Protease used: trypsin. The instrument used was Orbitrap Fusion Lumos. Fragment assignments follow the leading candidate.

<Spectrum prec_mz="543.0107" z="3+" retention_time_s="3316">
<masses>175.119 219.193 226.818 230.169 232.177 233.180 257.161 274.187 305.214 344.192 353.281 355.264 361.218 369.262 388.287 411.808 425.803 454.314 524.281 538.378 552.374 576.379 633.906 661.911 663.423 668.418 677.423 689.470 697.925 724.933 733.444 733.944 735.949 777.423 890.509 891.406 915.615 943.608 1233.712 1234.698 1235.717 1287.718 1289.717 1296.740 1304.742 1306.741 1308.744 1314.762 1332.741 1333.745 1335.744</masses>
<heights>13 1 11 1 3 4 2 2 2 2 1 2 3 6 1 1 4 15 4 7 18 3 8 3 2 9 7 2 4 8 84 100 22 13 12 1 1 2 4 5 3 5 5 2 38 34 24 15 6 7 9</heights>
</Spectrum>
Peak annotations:
y1: 175.12
y2: 274.19
y3: 361.22
y4: 524.28
y7: 777.42
y8: 890.51
b1 2+: 369.26
b2 2+: 425.80
b3 2+: 454.31
b5 2+: 552.37
b6 2+: 633.91
b7 2+: 677.42
y2-NH3: 257.16
y3-NH3: 344.19
b7-H2O 2+: 668.42
tag ion: 305.21
Suggested sequence: [TMTpro]-K[TMTpro]LGPVYSVR - 0.99
Molecular formula: C63[13C]14H129N15[15N]4O18 | Error: -0.7 ppm | Bonds covered: 7 of 8 | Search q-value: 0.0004 | Neutral mass: 1626.010 Da | Stretches of unproven order: P4-V5